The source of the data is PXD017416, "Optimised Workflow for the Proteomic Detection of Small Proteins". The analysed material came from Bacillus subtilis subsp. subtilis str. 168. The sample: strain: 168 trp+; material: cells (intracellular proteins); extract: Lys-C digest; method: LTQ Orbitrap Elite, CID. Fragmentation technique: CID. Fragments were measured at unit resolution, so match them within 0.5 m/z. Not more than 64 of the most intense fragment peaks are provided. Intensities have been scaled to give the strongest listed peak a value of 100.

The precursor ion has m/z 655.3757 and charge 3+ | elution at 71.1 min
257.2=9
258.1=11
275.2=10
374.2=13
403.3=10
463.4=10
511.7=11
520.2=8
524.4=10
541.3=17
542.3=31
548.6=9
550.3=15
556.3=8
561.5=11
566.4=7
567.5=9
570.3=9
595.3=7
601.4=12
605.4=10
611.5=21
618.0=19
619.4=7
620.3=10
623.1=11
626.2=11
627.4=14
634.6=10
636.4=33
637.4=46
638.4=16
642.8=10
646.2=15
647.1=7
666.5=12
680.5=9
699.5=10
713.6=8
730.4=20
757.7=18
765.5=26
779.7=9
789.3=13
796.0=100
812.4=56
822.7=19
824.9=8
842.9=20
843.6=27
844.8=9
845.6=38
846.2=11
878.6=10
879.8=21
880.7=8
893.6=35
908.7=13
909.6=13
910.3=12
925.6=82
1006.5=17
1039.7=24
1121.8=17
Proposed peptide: ITNIQEILPVLEQVVQQ - very high, 99%
PTMs: none
Theoretical neutral mass: 1963.0990 Da
Precursor mass error: +3.2 ppm
Share of listed intensity explained: 45%
Backbone bonds with an ion: 10 of 16
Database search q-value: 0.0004
Precursor neutral mass: 1963.105 Da
Cleavage: one end was not made by the enzyme
Stretches of unproven order: I1-Q5, P9-V10, Q13-V14
Peak labels: 275.2 y2, 374.2 y3, 601.4 y5, 730.4 y6, 843.6 y7, 1039.7 y9, 570.3 b5, 699.5 b6, 812.4 b7, 925.6 b8, 463.4 b8^2+, 1121.8 b10, 561.5 b10^2+, 618.0 b11^2+, 796.0 b14^2+, 845.6 b15^2+, 909.6 b16^2+, 257.2 y2-H2O, 258.1 y2-NH3, 713.6 y6-NH3, 844.8 y7 M+1